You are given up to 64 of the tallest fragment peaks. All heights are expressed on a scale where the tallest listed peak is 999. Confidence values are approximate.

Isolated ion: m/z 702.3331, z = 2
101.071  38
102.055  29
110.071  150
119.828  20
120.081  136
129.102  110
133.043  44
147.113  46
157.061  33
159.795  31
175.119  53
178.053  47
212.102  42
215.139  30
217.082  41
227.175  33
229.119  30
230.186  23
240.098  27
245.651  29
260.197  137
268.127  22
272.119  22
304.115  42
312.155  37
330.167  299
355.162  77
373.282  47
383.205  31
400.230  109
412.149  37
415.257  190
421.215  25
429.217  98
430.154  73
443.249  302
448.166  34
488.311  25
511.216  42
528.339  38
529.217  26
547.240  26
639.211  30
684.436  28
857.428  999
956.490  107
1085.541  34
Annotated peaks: 175.119: y1 +R, 400.230: y3 +PQ, 857.428: y7, 429.217: y7 2+, 956.490: y8 +V, 1085.541: y9 +E, 448.166: b5, 547.240: b6 +V, 383.205: y3-NH3, 430.154: b5-H2O, 217.082: internal-SE, 229.119: internal-EV, 304.115: internal-SSE, 101.071: immonium Q, 102.055: immonium E, 133.043: immonium C(cam)
Call: GSSSEVPC(cam)SLPQR (90%)
Modifications: carbamidomethylation on C8
Chemical formula: C56H94N18O22S
Monoisotopic mass: 1402.6511 Da
Matched intensity: 45%
Cleavages seen: 5 of 12
Protein match: Reticulon-4 receptor (RTN4R, Q9BZR6)
Taxon: Homo sapiens
Measured neutral mass: 1402.652 Da

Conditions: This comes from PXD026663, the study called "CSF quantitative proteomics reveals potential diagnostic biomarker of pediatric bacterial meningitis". The origin of the sample is Homo sapiens. Conditions of this sample: material: cerebrospinal fluid. Peptides were produced with trypsin as the protease. Acquired on Q Exactive. Charge deconvolution was applied to those fragments whose charge was readable.